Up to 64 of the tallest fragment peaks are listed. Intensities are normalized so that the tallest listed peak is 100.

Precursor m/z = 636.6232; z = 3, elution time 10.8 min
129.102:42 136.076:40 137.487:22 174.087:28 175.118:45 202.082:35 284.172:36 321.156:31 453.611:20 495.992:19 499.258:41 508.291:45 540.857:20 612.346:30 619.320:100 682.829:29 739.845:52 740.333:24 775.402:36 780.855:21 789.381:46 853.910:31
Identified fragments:
y2 +HK: 284.172
y4 +TN: 499.258
y5 +L: 612.346
y6 +Y: 775.402
y12²⁺: 739.845
y13²⁺ +V: 789.381
y14²⁺ +E: 853.910
b2 +NS: 202.082
y1-H2O: 129.102
y13-NH3²⁺: 780.855
a2: 174.087
imm(Y): 136.076
Call: NSEVDEKDSEYLTNHK
Estimated confidence: 0.90
Not ruled out: none
Modifications: none; Matched intensity: 55%; From protein: Ribbon-helix-helix protein CopG domain-containing protein (CPZ25_000865, A0A4V1GLI6); Order not fixed by the main ion series: N1-S2, D5-E10, T13-N14, H15-K16

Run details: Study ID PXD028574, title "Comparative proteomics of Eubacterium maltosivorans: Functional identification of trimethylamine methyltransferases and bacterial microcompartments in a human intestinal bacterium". Taxon: Eubacterium maltosivorans. Sample details: material: cells; medium: basal medium with 2.5 g/L peptone and 2.5 g/L yeast extract; time: late exponential phase. The protease used was trypsin. Fragmentation: HCD; instrument: Orbitrap Exploris 480.